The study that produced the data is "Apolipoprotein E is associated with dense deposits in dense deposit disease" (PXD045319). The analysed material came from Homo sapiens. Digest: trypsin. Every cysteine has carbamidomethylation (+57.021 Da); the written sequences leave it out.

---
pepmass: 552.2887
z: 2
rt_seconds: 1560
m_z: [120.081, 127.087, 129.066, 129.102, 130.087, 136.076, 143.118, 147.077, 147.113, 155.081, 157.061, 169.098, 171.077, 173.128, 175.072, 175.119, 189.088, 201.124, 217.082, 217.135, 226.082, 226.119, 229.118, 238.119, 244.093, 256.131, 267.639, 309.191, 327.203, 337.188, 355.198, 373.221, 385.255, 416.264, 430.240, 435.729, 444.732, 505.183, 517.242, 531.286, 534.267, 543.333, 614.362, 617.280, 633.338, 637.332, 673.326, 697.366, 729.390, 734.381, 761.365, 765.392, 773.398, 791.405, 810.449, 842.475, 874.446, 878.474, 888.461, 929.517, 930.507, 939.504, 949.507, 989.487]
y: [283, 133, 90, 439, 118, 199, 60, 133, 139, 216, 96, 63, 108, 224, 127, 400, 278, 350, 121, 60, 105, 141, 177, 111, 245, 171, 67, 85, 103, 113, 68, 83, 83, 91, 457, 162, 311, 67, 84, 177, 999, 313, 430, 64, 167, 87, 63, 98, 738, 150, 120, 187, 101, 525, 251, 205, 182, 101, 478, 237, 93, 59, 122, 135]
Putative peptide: SSSLDALGPTR 0.99
Precursor mass error: +0.9 ppm
Backbone bonds with an ion: 8 of 10
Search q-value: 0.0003
Protein: Uncharacterized protein C1orf198 (C1orf198, Q9H425)
Protein's organism: Homo sapiens
Observed mass: 1102.563 Da
Order not fixed by the main ion series: P9-T10
Assigned peaks:
* 175.119 = y(1)
* 373.221 = y(3)
* 430.240 = y(4)
* 543.333 = y(5)
* 614.362 = y(6)
* 729.390 = y(7)
* 842.475 = y(8)
* 175.072 = b(2)
* 157.061 = b(2)-18
* 244.093 = b(3)-18
* 147.077 = a(2)
* 238.119 = int. GPT-18
* 256.131 = int. GPT